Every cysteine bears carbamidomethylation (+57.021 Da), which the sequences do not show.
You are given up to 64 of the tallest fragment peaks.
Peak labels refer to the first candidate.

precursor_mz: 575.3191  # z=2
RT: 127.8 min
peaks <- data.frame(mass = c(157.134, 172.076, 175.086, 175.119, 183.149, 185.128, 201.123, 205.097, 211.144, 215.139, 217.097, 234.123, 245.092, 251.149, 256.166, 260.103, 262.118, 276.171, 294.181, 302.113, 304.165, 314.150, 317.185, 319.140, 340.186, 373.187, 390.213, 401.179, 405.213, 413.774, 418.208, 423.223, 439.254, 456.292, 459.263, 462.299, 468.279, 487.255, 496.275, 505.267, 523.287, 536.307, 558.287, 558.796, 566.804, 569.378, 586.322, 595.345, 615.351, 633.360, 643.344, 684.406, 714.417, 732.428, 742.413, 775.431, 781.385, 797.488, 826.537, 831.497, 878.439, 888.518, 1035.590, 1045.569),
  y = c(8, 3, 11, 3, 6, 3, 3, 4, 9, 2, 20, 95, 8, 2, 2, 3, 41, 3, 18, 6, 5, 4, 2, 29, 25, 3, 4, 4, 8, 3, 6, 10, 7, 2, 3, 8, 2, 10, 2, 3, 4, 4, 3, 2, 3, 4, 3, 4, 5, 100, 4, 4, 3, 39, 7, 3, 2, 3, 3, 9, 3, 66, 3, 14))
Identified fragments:
- 294.181: y2
- 423.223: y3
- 536.307: y4
- 633.360: y5
- 317.185: y5^2
- 732.428: y6
- 831.497: y7
- 888.518: y8
- 1035.590: y9
- 262.118: b2
- 319.140: b3
- 418.208: b4
- 276.171: y2-H2O
- 405.213: y3-H2O
- 615.351: y5-H2O
- 714.417: y6-H2O
- 245.092: b2-NH3
- 302.113: b3-NH3
- 401.179: b4-NH3
- 234.123: a2
- 390.213: a4
- 566.804: prec-NH3^2
- 183.149: int(PL-CO)
- 205.097: int(FG)
- 211.144: int(PL)
- 256.166: int(GVV)
- 304.165: int(FGV)
- 340.186: int(PLE)
- 439.254: int(VPLE)
- 487.255: int(PLEF)
Sequence: NFGVVPLEFK, probability 0.99
Formula: C56H84N12O14
Bonds covered: 8 of 9
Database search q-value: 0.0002
Protein: Aconitate hydratase A (aco, O67656)
Specificity: one end was not made by the enzyme

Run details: The sample was obtained from Aquifex aeolicus. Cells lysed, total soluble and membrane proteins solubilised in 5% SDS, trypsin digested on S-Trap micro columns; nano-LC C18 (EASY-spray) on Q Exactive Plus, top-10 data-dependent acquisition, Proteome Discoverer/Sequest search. The digesting enzyme was trypsin. Peptide fragmentation: HCD.